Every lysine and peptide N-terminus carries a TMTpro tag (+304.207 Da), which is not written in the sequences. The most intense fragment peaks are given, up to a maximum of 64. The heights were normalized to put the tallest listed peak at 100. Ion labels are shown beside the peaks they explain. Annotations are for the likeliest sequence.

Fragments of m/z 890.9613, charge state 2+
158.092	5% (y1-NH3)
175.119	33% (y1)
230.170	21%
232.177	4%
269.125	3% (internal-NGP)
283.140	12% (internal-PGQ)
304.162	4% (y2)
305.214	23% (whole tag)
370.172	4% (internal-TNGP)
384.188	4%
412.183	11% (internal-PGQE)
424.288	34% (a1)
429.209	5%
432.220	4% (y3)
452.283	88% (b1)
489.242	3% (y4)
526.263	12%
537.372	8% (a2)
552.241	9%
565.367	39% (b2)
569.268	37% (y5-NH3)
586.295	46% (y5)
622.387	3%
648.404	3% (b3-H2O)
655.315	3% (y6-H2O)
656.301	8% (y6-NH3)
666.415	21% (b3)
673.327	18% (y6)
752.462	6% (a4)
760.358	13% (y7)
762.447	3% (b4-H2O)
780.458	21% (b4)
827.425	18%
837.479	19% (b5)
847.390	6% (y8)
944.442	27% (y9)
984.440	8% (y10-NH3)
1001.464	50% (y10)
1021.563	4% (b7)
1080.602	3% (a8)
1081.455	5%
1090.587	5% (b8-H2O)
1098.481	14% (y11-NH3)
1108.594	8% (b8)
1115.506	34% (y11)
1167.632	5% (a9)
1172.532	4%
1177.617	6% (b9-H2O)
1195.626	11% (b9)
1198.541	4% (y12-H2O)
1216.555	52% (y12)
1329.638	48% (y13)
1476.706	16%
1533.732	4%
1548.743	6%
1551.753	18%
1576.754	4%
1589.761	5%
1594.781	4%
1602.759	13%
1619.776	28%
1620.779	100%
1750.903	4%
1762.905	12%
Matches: {"FLTNGPSSSPGQER": 0.99}
Molecular formula: C70[13C]7H122N20[15N]2O26
Error: +0.2 ppm
Cleavages seen: 13 of 13
Observed mass: 1779.908 Da
Order not fixed by the main ion series: none

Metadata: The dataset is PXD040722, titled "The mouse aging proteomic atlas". Organism of origin: Mus musculus. Sample conditions: strain: C57BL/6J; genotype: wild type; mixed in run: ages 6, 15, 24 and 30 months. Digestion: trypsin. Source instrument: Orbitrap Fusion Lumos.